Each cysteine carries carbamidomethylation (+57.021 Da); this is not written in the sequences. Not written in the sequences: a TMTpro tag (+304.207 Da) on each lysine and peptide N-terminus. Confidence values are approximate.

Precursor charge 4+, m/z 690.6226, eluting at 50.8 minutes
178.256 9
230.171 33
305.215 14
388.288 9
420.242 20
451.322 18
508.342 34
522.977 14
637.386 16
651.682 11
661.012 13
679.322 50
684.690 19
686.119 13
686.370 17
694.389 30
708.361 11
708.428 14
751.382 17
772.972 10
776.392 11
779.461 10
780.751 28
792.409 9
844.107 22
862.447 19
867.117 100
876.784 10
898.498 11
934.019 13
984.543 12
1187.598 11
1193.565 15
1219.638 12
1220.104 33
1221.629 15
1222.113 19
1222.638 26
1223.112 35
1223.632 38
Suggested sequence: DGSDITANDKYGLAAEGK and a sodium ion in place of a proton (+21.982 Da), position not fixed by the fragments, strong, 90%
Explained peaks:
178.256 9 ?
230.171 33 ?
305.215 14 whole tag
388.288 9 ?
420.242 20 b1+
451.322 18 y1+
508.342 34 y2+
522.977 14 ?
637.386 16 y3+
651.682 11 ?
661.012 13 ?
679.322 50 b4+
684.690 19 ?
686.119 13 precursor-H2O++++
686.370 17 precursor-NH3++++
694.389 30 y14+++
708.361 11 ?
708.428 14 y4+
751.382 17 ?
772.972 10 y9++
776.392 11 ?
779.461 10 y5+
780.751 28 y17+++
792.409 9 b5+
844.107 22 ?
862.447 19 ?
867.117 100 ?
876.784 10 ?
898.498 11 y11++
934.019 13 y12++
984.543 12 y13++
1187.598 11 ?
1193.565 15 ?
1219.638 12 ?
1220.104 33 ?
1221.629 15 ?
1222.113 19 ?
1222.638 26 ?
1223.112 35 ?
1223.632 38 ?

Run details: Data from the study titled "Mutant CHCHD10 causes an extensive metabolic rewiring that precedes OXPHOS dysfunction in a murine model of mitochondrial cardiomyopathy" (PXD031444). The sample originates from Mus musculus. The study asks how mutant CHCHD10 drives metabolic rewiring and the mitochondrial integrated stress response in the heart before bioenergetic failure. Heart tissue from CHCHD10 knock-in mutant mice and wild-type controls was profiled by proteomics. Sample details: material: heart. Digestion protease: trypsin. Note that the data were acquired on Orbitrap Fusion Lumos with HCD fragmentation.